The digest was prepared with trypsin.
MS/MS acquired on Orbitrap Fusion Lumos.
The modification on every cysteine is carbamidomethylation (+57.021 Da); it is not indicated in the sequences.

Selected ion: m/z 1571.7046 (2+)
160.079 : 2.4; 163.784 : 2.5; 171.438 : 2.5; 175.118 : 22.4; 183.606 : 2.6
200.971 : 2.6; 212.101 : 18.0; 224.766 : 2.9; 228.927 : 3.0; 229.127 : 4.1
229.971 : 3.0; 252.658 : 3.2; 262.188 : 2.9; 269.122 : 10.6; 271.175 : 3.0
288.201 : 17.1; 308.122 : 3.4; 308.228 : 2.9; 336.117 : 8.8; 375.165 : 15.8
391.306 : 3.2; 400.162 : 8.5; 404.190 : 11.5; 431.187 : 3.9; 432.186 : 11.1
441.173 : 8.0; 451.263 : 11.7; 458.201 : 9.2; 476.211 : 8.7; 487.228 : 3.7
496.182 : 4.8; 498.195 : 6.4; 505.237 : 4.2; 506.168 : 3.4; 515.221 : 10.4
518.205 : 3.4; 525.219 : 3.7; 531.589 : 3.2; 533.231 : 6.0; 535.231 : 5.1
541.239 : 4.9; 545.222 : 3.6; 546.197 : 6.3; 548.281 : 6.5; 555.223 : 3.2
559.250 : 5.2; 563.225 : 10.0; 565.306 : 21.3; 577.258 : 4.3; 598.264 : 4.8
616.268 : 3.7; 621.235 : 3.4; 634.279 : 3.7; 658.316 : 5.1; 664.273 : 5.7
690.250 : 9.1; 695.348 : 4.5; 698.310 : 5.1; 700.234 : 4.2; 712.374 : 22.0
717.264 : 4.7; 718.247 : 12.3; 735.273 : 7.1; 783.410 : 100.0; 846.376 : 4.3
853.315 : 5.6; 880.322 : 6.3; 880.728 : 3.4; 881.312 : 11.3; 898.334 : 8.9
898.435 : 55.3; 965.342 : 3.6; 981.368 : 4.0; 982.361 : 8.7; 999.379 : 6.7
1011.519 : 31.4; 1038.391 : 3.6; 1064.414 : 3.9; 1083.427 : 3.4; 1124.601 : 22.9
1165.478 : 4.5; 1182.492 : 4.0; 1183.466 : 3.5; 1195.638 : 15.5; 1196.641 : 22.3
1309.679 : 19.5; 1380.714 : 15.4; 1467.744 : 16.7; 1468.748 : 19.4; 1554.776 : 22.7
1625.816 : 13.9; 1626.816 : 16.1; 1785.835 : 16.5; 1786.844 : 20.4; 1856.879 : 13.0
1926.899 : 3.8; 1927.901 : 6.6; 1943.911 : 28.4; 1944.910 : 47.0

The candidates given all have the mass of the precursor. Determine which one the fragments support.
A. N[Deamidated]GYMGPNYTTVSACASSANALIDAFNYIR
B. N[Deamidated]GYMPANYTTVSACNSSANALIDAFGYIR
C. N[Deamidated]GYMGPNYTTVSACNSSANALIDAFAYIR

A: N[Deamidated]GYMGPNYTTVSACASSANALIDAFNYIR. Matching the b and y ions to the spectrum gives 23 for A, 4 for B and 12 for C.

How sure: 0.98
Labelled peaks: 175.118 is y1, 212.101 is int. PN, 269.122 is int. GPN, 271.175 is y2-NH3, 288.201 is y2, 308.122 is a3, 336.117 is b3, 375.165 is int. PNY, 400.162 is int. MGPN, 432.186 is int. GPNY, 451.263 is y3, 476.211 is int. PNYT, 506.168 is b5-H2O, 548.281 is y4-NH3, 565.306 is y4, 577.258 is int. PNYTT, 621.235 is b6, 695.348 is y5-NH3, 712.374 is y5, 717.264 is b7-H2O, 718.247 is b7-NH3, 735.273 is b7, 783.410 is y6, 880.322 is b8-H2O, 881.312 is b8-NH3, 898.334 is b8, 898.435 is y7, 981.368 is b9-H2O, 982.361 is b9-NH3, 999.379 is b9, 1011.519 is y8, 1124.601 is y9, 1195.638 is y10, 1196.641 is y10 isotope, 1309.679 is y11, 1380.714 is y12, 1467.744 is y13, 1468.748 is y13 isotope, 1554.776 is y14, 1625.816 is y15, 1626.816 is y15 isotope, 1785.835 is y16, 1786.844 is y16 isotope, 1856.879 is y17, 1926.899 is y18-NH3, 1927.901 is y18-NH3 isotope, 1943.911 is y18, 1944.910 is y18 isotope